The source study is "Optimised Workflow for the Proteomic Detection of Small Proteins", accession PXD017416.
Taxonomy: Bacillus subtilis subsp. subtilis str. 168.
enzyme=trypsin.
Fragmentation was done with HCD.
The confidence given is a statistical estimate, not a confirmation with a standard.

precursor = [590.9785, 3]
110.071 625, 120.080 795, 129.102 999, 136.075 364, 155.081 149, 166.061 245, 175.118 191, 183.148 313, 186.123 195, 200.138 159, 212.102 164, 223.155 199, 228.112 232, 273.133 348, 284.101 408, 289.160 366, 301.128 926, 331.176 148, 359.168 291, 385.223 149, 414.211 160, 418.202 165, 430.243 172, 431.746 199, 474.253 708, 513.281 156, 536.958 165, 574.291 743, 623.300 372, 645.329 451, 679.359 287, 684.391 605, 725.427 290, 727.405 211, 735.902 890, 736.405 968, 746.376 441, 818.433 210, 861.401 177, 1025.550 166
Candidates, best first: {"YHIVRGALDTAGVENR": "very strong, 99%"}
Mods: none
Chemical formula: C76H123N25O24
Mass error: -2.0 ppm
Bonds covered: 10 of 15
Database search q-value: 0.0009
Species: Bacillus subtilis
Marked peaks: immonium H 110.071, immonium Y 136.075, y1 175.118, a2 273.133, y2 289.160, b2 301.128, b3 414.211, y3 418.202, b4 513.281, y5 574.291, y6 645.329, y13 2+ 679.359, y14 2+ 735.902, y14 2+ isotope 736.405, y7 746.376, y8 861.401, b9 1025.550